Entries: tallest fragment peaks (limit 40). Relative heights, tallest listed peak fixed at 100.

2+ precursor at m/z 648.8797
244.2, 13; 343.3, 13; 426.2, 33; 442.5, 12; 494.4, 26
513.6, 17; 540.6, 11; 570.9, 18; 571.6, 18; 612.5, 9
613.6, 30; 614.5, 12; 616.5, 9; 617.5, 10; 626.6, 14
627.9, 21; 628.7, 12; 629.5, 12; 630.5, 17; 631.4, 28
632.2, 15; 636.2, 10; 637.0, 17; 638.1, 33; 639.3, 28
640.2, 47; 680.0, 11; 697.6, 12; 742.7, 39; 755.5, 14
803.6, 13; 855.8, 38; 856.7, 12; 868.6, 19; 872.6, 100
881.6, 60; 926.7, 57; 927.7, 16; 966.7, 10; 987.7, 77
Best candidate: GVDVAIEALGKPK
Match probability: 0.99
PTMs: none | Elemental formula: C58H101N15O18 | Calculated mass: 1295.7449 Da | Explained intensity: 37% | Cleavages seen: 8 of 12 | Neutral mass: 1295.745 Da
Interpreted peaks:
613.6 → y6
742.7 → y7
855.8 → y8
926.7 → y9
513.6 → y10^2
570.9 → y11^2
442.5 → b5
755.5 → b8
868.6 → b9
343.3 → a4
244.2 → a3 or y2
640.2 → parent-18^2
614.5 → y6 M+1
856.7 → y8 M+1
927.7 → y9 M+1

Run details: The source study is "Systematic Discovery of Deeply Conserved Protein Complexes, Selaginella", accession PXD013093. The material is from Selaginella moellendorffii. The sample: run type: fraction series; material: green tissue; extract: native protein extract, size exclusion chromatography; fraction: SEC fraction 12. enzyme=trypsin. Mass spectrometer used: Orbitrap Fusion Lumos. Expect fragment mass errors of up to 0.5 m/z.